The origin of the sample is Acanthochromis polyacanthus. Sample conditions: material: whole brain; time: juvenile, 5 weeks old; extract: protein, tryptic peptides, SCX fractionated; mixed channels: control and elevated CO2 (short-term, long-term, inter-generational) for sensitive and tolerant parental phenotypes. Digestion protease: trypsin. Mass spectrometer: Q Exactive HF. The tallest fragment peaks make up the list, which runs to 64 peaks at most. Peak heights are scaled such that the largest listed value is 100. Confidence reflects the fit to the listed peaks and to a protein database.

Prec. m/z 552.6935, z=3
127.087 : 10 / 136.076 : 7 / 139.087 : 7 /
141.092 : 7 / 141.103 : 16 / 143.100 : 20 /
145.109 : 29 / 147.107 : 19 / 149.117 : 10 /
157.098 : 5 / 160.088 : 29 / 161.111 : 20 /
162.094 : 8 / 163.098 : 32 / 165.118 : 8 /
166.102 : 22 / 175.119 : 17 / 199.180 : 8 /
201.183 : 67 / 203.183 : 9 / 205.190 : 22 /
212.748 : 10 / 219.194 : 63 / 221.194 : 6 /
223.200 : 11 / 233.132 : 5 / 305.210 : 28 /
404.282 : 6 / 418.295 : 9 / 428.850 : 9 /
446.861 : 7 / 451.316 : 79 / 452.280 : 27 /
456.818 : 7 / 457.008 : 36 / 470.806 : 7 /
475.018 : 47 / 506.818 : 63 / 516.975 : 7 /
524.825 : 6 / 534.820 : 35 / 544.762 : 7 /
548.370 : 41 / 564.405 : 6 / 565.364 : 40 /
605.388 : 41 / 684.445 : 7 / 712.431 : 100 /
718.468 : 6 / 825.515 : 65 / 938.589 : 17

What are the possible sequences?
[iTRAQ8plex]-FLFILLGPK[iTRAQ8plex]
Certainty: 0.99

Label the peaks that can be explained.
b3 (712.431), y1 (451.316), b4 (825.515), y2 (548.370), y3 (605.388), b2 (565.364), tag ion (305.210), b1 (452.280), b5 (938.589), y4 (718.468)

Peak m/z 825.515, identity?
The signal at m/z 825.515 corresponds to b4, namely the first 4 residues (FLFI), charge 1+.

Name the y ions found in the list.
y1, y2, y3 and y4.

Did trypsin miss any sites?
There are none.